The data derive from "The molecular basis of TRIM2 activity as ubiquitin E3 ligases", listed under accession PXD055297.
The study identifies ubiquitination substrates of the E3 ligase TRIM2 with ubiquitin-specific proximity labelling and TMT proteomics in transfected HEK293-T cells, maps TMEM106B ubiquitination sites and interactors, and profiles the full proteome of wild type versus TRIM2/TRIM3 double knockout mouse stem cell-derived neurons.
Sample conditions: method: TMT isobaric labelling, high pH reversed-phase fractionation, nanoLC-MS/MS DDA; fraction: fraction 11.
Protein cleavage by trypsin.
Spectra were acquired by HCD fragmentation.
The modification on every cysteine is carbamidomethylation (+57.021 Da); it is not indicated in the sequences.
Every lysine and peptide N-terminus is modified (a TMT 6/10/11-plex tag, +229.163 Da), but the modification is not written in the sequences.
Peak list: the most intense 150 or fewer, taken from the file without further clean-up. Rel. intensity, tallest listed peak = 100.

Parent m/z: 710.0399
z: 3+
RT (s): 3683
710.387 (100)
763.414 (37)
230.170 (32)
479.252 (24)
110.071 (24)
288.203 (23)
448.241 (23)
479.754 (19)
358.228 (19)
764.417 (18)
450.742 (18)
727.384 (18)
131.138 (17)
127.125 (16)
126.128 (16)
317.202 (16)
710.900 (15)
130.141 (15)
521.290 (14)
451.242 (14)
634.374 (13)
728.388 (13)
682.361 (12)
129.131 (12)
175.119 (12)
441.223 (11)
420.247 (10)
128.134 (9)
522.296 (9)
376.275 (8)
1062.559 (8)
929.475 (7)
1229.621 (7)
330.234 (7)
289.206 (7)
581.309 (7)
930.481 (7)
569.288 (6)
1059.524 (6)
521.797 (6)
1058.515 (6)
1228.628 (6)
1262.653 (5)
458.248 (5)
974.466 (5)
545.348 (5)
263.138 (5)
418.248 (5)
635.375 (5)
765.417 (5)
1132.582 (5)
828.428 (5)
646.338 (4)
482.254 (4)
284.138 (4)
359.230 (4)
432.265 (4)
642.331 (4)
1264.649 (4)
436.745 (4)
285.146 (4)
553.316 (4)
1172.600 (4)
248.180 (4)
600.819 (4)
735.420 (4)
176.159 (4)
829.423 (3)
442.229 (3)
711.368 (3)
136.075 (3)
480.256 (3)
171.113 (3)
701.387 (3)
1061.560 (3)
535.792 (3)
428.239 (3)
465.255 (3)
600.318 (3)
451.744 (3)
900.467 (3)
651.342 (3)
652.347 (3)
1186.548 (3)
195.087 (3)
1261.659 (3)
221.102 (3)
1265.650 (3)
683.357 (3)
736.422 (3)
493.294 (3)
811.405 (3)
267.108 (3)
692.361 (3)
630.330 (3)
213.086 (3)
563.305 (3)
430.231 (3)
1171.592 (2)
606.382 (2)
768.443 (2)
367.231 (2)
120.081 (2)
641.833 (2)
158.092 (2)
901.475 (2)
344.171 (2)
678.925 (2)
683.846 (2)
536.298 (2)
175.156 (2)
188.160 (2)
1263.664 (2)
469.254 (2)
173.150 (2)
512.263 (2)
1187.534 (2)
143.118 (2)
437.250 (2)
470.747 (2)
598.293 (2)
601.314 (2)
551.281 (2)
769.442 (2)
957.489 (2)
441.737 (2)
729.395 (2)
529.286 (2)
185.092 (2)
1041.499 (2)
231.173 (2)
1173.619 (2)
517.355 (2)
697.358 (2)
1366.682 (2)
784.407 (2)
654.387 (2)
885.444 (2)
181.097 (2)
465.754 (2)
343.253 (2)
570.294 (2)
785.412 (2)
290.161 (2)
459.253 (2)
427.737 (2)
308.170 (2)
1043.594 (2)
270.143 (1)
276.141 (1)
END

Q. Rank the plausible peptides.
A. {"QYLEHGLETTPTAPWR": "firm, 99%"}

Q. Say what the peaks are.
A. 110.071 immonium H, 126.128 reporter, 127.125 reporter, 128.134 reporter, 129.131 reporter, 130.141 reporter, 131.138 reporter, 136.075 immonium Y, 143.118 internal GL-CO, 158.092 y1-NH3, 171.113 internal GL, 175.119 y1, 195.087 internal HG, 230.170 whole tag, 231.173 whole tag M+1, 267.108 internal EH, 270.143 internal PTA, 284.138 internal PW, 308.170 internal HGL, 330.234 a1, 344.171 y2-NH3, 358.228 b1, 359.230 b1 M+1, 441.223 y3-NH3, 441.737 b5-H2O²⁺, 442.229 y3-NH3 M+1, 450.742 b5²⁺, 451.242 b5²⁺ M+1, 451.744 b5²⁺ M+2, 458.248 y3, 459.253 y3 M+1, 470.747 b6-NH3²⁺, 479.252 b6²⁺, 479.754 b6²⁺ M+1, 480.256 b6²⁺ M+2, 493.294 a2, 512.263 y4-NH3, 521.290 b2, 522.296 b2 M+1, 529.286 y4, 535.792 b7²⁺, 536.298 b7²⁺ M+1, 600.318 b8²⁺, 600.819 b8²⁺ M+1, 606.382 a3, 630.330 y5, 634.374 b3, 635.375 b3 M+1, 641.833 b9-H2O²⁺, 642.331 b9-NH3²⁺, 692.361 b10-H2O²⁺, 727.384 y6, 728.388 y6 M+1, 729.395 y6 M+2, 735.420 a4, 736.422 a4 M+1, 763.414 b4, 764.417 b4 M+1, 765.417 b4 M+2, 811.405 y7-NH3, 828.428 y7, 900.467 b5, 901.475 b5 M+1, 929.475 y8, 930.481 y8 M+1, 957.489 b6, 1041.499 y9-NH3, 1058.515 y9, 1059.524 y9 M+1, 1171.592 y10, 1228.628 y11, 1229.621 y11 M+1

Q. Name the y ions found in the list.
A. y1, y3, y4, y5, y6, y7, y8, y9, y10 and y11.

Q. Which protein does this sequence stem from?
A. Serine/threonine-protein kinase SMG1 (SMG1, Q96Q15, Homo sapiens), residues 1805 to 1820 (shared; other genes: 1).

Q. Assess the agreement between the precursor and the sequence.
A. Error in ppm: +1.3 (calculated m/z 710.0390).